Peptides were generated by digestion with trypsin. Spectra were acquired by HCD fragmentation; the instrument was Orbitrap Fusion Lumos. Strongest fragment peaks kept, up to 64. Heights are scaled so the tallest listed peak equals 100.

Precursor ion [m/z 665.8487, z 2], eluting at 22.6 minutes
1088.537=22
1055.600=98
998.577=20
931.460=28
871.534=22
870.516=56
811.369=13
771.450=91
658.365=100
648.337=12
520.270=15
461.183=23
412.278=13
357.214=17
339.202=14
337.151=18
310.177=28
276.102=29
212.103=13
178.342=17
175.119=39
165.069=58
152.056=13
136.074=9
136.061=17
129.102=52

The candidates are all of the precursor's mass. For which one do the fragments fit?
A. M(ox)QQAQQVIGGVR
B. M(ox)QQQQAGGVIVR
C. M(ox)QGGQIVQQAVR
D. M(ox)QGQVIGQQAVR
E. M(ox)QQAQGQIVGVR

D. Matched fragment ions of the b and y series: 3 for A, 3 for B, 4 for C, 8 for D and 3 for E.

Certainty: 0.99
Labelled peaks: 175.119 (y1), 212.103 (b2-CH4SO), 276.102 (b2), 461.183 (b4), 658.365 (y6), 771.450 (y7), 870.516 (y8), 998.577 (y9), 1055.600 (y10)